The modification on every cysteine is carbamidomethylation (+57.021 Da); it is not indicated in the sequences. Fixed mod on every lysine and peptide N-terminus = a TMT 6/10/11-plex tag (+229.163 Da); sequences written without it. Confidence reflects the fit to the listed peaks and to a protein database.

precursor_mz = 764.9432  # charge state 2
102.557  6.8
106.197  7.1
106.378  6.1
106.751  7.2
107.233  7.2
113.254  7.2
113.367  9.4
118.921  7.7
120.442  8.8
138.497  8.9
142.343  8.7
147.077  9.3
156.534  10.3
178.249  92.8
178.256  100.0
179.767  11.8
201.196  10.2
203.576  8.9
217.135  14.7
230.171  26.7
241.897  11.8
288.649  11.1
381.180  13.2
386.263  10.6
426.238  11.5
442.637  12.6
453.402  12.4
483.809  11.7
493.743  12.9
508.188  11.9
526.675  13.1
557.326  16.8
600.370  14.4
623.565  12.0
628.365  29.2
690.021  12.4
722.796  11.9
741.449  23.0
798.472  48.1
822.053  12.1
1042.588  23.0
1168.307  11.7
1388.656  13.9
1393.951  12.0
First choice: VNNALGPFINLQ (firm)
Chemical formula: C67[13C]4H114N17[15N]O19 | Precursor mass error: +6.9 ppm | Backbone bonds with an ion: 6 of 11 | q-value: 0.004 | Organism: Desulfitobacterium hafniense | Neutral mass: 1527.872 Da | Order not shown by the fragments: V1-N3, P7-F8, I9-L11
Marked peaks:
147.077: y1
230.171: tag ion
557.326: b3
600.370: a4
628.365: b4
741.449: b5
798.472: b6
1042.588: b8

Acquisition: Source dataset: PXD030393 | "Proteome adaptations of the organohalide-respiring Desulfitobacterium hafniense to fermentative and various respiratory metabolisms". The sample derives from Desulfitobacterium hafniense DCB-2. Sample conditions: strain: DCB-2; material: cells; extract: OFF-Gel peptide fraction; fraction: 07. Digestion: trypsin. Peptides were fragmented with HCD and the spectra were recorded on Orbitrap Fusion Lumos.